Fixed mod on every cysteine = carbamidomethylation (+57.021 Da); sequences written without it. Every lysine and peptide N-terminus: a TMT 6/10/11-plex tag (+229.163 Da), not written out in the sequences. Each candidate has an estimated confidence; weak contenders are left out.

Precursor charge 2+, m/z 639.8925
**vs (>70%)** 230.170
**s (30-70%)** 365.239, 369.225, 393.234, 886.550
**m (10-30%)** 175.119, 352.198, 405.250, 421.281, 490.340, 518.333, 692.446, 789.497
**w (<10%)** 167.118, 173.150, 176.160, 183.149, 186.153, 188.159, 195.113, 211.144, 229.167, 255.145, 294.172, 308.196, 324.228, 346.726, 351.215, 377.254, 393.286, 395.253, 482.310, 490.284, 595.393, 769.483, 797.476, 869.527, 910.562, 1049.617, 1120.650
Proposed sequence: YPPPLIPPR
Match confidence: secure, 99%
Monoisotopic mass: 1277.7699 Da | Error: +0.4 ppm | Explained intensity: 89% | Cleavages seen: 7 of 8 | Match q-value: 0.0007
Labelled peaks:
167.118 → internal PP-CO
175.119 → y1
183.149 → internal PL-CO
195.113 → internal PP
211.144 → internal PL
230.170 → whole tag
255.145 → y2-NH3
308.196 → internal PPL
324.228 → internal PLI
346.726 → y6++
351.215 → y3-H2O
352.198 → y3-NH3
365.239 → a1
369.225 → y3
393.234 → b1
395.253 → y7++
405.250 → internal PPPL
421.281 → internal PPLI
482.310 → y4
490.284 → b2
518.333 → internal PPPLI
595.393 → y5
692.446 → y6
769.483 → a5
789.497 → y7
797.476 → b5
869.527 → y8-NH3
886.550 → y8
910.562 → b6

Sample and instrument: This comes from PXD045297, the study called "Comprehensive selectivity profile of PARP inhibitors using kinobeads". Organism: Homo sapiens. Conditions of this sample: material: lysate mix of HEK293, K-562, HepG2 cells and placenta; method: kinobeads pull-down, TMT labelled. Protease: trypsin.